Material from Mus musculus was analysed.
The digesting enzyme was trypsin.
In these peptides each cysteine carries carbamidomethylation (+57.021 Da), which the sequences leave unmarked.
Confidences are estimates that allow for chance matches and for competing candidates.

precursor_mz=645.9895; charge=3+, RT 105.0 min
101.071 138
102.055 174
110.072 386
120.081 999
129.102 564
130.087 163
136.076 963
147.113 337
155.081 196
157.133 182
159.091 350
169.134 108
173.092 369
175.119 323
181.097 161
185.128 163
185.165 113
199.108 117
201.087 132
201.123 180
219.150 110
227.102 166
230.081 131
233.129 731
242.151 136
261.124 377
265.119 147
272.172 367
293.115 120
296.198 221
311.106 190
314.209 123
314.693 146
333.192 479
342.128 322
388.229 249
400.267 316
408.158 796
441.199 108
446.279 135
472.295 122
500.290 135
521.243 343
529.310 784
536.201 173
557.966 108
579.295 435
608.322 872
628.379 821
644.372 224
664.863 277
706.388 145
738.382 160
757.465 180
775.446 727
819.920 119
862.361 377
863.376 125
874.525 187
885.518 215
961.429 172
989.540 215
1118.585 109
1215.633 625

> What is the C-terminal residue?
Arginine, i.e. R.

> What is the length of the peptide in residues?
16 residues.

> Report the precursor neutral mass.
(m/z − 1.00728) × 3 = 1934.947 Da.

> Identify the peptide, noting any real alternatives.
EAPYM[Oxidation]LPEDVFVEKPR
Match confidence: 99%

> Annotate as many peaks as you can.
[(102.055, "a1"), (120.081, "immonium F"), (136.076, "immonium Y"), (173.092, "a2"), (175.119, "y1"), (199.108, "internal PE-CO"), (201.087, "b2"), (227.102, "internal PE"), (233.129, "internal PY-CO"), (261.124, "internal PY"), (272.172, "y2"), (311.106, "internal YM[Oxidation]"), (314.693, "y5^2+"), (342.128, "internal PED"), (388.229, "y6^2+"), (400.267, "y3"), (408.158, "internal PYM[Oxidation]"), (441.199, "internal PEDV"), (521.243, "internal PYM[Oxidation]L"), (529.310, "y4"), (579.295, "y14^3+"), (608.322, "y10^2+"), (628.379, "y5"), (664.863, "y11^2+"), (738.382, "y12^2+"), (775.446, "y6"), (819.920, "y13^2+"), (989.540, "y8"), (1118.585, "y9"), (1215.633, "y10")]